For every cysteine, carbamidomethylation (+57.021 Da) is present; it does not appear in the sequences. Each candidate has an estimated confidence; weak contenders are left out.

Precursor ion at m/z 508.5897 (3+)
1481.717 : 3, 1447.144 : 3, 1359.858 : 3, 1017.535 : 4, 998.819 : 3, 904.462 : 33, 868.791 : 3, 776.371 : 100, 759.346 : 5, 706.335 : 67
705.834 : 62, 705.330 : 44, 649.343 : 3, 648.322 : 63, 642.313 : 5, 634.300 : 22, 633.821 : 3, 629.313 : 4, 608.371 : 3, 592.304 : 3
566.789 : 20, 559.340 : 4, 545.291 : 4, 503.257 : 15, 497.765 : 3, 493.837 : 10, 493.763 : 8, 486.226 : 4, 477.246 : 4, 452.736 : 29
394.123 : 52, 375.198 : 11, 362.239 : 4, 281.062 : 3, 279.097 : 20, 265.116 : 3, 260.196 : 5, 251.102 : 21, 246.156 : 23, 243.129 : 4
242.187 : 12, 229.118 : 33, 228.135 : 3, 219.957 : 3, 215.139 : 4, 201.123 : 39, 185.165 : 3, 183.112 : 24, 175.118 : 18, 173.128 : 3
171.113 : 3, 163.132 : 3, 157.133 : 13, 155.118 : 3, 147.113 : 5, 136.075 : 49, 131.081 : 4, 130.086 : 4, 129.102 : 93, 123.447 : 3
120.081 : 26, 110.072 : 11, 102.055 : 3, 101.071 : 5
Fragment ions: 175.12 y1; 246.16 y2; 375.20 y3; 503.26 y4; 634.30 y5; 705.33 y6; 776.37 y7; 904.46 y8; 452.74 y8++; 1017.54 y9; 566.79 y10++; 648.32 y11++; 705.83 y12++; 229.12 b2; 486.23 y4-NH3; 243.13 y4-H2O++; 759.35 y7-NH3; 201.12 a2; 242.19 LK internal; 251.10 DY-CO internal; 279.10 DY internal; 394.12 DYD internal; 101.07 Imm-Q; 102.06 Imm-E; 136.08 Imm-Y; 706.34 y12++ M+1
Proposed sequence: IDYDLKAAMQEAR
Chance of being right: 0.99
Modifications: none; Formula: C65H106N18O22S; Error: +1.5 ppm; Cleavages seen: 12 of 12; Protein match: Epididymis-specific alpha-mannosidase (MAN2B2, Q9Y2E5); Residues: 176-188; Organism: Homo sapiens; Order taken from the database: none

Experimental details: This sample is of Homo sapiens origin. Sample details: clinical group: acute myeloid leukemia; method: Q Exactive LC-MS/MS. Proteins were cut into peptides with trypsin. Fragmentation: HCD.